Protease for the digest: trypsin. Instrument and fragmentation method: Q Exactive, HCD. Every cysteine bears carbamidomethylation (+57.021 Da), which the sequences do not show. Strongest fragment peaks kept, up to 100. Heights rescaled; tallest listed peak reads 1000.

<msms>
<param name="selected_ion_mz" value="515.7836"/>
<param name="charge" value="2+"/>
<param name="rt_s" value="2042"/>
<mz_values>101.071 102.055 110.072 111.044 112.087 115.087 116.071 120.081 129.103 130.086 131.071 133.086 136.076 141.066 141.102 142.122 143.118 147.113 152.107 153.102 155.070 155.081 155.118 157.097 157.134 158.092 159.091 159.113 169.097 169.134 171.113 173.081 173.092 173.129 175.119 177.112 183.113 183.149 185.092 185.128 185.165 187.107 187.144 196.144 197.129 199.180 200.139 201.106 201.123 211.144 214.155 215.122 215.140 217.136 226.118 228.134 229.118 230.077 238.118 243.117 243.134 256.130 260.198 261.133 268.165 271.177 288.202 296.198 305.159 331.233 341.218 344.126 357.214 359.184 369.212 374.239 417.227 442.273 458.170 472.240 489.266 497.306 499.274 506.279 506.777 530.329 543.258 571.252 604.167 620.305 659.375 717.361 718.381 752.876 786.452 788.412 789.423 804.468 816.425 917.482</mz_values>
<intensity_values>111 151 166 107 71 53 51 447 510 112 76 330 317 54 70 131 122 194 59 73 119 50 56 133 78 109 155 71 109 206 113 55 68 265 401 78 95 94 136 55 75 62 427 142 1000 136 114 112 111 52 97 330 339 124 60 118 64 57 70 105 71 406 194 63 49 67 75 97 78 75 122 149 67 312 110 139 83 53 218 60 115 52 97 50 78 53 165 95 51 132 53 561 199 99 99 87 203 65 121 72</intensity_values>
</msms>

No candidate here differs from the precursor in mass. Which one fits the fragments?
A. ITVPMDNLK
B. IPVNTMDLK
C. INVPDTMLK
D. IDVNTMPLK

A, ITVPMDNLK. Matched ions (b and y): 10 for A, 4 for B, 4 for C and 4 for D.

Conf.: 0.99
Annotation:
mz,ion
129.103,y1-H2O
130.086,y1-NH3
147.113,y1
187.144,a2
197.129,b2-H2O
215.140,b2
260.198,y2
296.198,b3-H2O
344.126,int. PMD
357.214,y3-NH3
359.184,y6++
374.239,y3
458.170,int. PMDN
472.240,y4-NH3
489.266,y4
506.777,precursor-H2O++
571.252,int. PMDNL
620.305,y5
717.361,y6
816.425,y7
917.482,y8